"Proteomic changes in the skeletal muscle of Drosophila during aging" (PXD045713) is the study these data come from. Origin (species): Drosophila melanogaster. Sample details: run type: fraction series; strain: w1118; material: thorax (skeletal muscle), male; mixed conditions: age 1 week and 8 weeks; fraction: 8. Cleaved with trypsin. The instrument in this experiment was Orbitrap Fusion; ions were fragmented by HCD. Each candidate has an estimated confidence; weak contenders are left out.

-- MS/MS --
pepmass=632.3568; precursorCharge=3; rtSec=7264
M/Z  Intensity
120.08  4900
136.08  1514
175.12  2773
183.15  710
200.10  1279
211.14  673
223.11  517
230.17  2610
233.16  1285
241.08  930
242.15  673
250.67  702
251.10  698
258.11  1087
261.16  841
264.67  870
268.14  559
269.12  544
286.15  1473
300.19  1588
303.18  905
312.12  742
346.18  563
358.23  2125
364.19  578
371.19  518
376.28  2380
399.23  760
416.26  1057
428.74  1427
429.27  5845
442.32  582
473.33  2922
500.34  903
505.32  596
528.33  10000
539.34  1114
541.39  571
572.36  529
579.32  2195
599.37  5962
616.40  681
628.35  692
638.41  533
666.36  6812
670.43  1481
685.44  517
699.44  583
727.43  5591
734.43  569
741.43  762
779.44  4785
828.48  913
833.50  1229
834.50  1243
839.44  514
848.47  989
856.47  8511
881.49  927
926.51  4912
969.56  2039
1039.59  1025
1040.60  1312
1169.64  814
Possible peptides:
* [TMT6plex]-QAVAQELFLSYLQR (confidence 99%)
Modifications: a TMT 6/10/11-plex tag on the N-terminus
Elemental formula: C84[13C]4H140N21[15N]O24
Precursor error: -1.6 ppm
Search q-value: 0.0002
Protein match: RE25285p (DS01368.1, Q7KTB0)
Protein positions: 438-451
Observed mass: 1894.049 Da
Peak identities: 175.12: y1; 303.18: y2; 416.26: y3; 579.32: y4; 666.36: y5; 779.44: y6; 926.51: y7; 1039.59: y8; 358.23: b1; 429.27: b2; 528.33: b3; 599.37: b4; 727.43: b5; 856.47: b6; 969.56: b7; 286.15: y2-NH3; 399.23: y3-NH3; 839.44: b6-NH3; 500.34: a3; 699.44: a5; 828.48: a6; 200.10: int(AQ); 223.11: int(SY-CO); 233.16: int(LF-CO); 242.15: int(LQ); 251.10: int(SY); 258.11: int(QE); 261.16: int(LF); 346.18: int(LSY-H2O); 364.19: int(LSY); 371.19: int(QEL); 120.08: Imm-F; 136.08: Imm-Y; 230.17: cleaved tag; 1040.60: y8 M+1